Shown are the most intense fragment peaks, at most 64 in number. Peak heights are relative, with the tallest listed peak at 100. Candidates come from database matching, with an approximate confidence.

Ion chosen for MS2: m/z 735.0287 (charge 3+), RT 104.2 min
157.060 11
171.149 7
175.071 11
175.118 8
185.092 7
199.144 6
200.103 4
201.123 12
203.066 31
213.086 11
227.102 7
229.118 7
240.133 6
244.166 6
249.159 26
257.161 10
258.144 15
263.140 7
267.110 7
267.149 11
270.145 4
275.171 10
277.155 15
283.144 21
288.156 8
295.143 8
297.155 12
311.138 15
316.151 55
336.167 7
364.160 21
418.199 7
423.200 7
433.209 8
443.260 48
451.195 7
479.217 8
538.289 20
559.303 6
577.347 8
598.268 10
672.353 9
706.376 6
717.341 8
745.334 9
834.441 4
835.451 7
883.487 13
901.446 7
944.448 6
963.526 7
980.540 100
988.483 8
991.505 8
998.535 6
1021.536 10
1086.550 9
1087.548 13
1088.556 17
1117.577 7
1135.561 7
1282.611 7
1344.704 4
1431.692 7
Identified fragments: y9 (980.54) | b3 (316.15) | y4 (443.26) | b2 (203.07) | int(LY-28) (249.16) | int(YF-28) (283.14) | int(PEH) (364.16) | int(PPLTE) (538.29) | int(LY) (277.16) | int(YF) (311.14) | y2-17 (258.14) | y8 (883.49) | int(PAQ) (297.16) | int(DL-28) (201.12) | int(FF-28) (267.15) | a2 (175.07) | y2 (275.17) | y2-18 (257.16) | y12^2+ (672.35) | a3 (288.16) | b4 (479.22) | int(FF) (295.14) | int(EH) (267.11) | int(PE) (227.10) | int(SP) (185.09) | int(DL) (229.12) | int(SPEH) (451.20) | y10^2+ (559.30) | int(AQ) (200.10)
Ranking: {"SDLYFFSPEHPPLTEPAQK": "99%"}
Error: +0.4 ppm | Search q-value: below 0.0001

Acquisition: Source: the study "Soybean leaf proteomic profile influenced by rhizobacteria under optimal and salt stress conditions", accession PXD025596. The sample is from Glycine max. The sample: material: leaf; setting: growth chamber, vermiculite; time: 28 days after planting. Protease used: trypsin. MS/MS acquired on Q Exactive HF.